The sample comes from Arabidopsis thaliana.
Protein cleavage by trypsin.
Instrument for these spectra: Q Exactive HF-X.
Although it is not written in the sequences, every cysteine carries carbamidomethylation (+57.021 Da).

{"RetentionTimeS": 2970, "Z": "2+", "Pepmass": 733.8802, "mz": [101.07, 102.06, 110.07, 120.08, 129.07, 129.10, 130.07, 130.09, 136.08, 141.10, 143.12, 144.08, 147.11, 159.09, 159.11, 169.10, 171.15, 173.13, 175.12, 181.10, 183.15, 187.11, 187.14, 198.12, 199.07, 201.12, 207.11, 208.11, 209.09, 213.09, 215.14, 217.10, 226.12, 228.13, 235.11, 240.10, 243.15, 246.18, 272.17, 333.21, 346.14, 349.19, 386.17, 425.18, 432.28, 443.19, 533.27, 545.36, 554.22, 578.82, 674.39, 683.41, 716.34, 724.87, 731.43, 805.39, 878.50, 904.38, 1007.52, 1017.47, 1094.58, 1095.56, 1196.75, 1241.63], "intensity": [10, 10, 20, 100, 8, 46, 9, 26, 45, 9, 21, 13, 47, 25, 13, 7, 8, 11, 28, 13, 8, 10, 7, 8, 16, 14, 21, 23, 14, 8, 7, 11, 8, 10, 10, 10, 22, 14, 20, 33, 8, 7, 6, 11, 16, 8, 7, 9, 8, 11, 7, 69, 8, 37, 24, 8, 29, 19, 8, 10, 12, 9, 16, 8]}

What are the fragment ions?
101.07: a1, 102.06: imm(E), 120.08: imm(F), 129.10: y1-H2O, 130.09: y1-NH3, 147.11: y1, 159.11: int VS-CO, 169.10: int VS-H2O, 187.11: int VS, 198.12: a2, 207.11: int FS-CO, 208.11: b2-H2O, 209.09: b2-NH3, 226.12: b2, 235.11: int FS, 246.18: y2, 333.21: y3, 432.28: y4, 443.19: b4-NH3, 545.36: y5, 724.87: precursor-H2O²⁺, 731.43: y7, 878.50: y8, 904.38: b8-H2O, 1017.47: b9-H2O, 1094.58: y10, 1241.63: y11

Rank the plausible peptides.
1. QPFSEFGEIVSVK [99%]

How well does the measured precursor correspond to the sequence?
With a calculated m/z of 733.8799, the error comes to +0.4 ppm.

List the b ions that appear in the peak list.
b2.

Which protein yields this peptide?
Polyadenylate-binding protein RBP47C' (RBP47C', Q9SX80), residues 324 to 336 (other genes whose proteins hold it: 3).